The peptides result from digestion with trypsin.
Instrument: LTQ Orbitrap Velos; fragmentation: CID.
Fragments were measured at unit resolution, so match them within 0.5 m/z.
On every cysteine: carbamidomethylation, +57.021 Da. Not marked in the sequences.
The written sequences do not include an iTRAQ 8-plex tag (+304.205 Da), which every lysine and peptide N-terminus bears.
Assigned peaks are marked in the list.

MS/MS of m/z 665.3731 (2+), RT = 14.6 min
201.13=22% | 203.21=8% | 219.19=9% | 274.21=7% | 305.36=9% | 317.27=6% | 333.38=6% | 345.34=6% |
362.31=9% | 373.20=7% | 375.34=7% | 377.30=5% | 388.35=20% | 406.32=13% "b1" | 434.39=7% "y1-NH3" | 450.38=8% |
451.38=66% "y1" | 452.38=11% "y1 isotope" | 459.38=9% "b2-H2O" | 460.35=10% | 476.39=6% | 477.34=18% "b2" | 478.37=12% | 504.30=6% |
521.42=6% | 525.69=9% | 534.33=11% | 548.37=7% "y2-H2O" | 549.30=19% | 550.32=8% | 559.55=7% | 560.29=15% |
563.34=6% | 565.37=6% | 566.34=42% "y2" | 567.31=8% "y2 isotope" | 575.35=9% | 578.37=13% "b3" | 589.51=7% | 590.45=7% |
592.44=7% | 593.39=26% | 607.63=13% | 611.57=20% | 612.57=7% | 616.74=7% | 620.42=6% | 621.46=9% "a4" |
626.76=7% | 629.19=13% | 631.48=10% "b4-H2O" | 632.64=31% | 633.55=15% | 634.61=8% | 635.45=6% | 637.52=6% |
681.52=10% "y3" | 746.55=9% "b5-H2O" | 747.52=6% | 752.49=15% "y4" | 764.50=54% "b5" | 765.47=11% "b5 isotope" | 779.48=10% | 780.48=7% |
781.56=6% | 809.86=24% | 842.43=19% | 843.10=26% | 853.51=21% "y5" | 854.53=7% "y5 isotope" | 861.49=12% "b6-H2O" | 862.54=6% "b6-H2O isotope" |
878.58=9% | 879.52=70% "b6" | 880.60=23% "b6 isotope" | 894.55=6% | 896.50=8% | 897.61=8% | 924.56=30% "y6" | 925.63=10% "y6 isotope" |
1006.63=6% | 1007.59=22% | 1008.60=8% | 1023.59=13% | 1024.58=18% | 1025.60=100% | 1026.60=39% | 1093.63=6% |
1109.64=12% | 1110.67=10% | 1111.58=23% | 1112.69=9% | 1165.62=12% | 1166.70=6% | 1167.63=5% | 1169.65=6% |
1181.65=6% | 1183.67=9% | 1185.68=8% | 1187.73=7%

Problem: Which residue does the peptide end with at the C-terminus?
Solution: Lysine, symbol K.

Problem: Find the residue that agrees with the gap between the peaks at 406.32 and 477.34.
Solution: Gap 71.02: alanine (A), residue mass 71.04.

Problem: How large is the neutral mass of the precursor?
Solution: The neutral mass is 1328.732 Da, from (m/z − 1.00728) × 2.

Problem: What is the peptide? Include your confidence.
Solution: TATADDK
Confidence: 99%
Next best: none in contention

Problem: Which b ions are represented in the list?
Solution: b1, b2, b3, b5 and b6.

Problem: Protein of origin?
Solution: Transcription factor BTF3 (Btf3l4, A0ABK0LKW9, Rattus norvegicus), residues 232 to 238 (other genes whose proteins hold it: 2).

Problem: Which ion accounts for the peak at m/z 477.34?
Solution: The peak at m/z 477.34 is b2: the first 2 residues (TA), charge 1+.